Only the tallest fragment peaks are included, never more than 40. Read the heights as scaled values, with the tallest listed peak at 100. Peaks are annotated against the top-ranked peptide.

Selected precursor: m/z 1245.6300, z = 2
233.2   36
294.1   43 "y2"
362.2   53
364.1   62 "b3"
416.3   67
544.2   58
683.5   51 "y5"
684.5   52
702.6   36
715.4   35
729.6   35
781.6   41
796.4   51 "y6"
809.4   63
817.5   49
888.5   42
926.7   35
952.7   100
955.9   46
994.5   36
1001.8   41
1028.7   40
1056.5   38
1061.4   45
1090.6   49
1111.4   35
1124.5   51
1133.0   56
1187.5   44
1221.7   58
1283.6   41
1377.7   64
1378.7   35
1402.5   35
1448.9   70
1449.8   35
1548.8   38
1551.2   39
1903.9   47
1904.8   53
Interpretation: TVYVGNLNSQTTTADQLLEFFK picked at isotope +1 [tentative, 45%]; else TVYVGNLNSQTTTADQ[Deamidated]LLEFFK [doubtful, 5%]; else TVYVGNLN[Deamidated]SQTTTADQLLEFFK [doubtful, 5%]
Precursor neutral mass: 2489.245 Da (M+1 peak)

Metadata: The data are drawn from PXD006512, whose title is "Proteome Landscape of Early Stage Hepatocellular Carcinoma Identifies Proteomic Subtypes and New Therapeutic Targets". The sample derives from Homo sapiens. Digestion was done with trypsin. Recorded with HCD fragmentation (instrument: Orbitrap Fusion). Expect fragment mass errors of up to 0.5 m/z.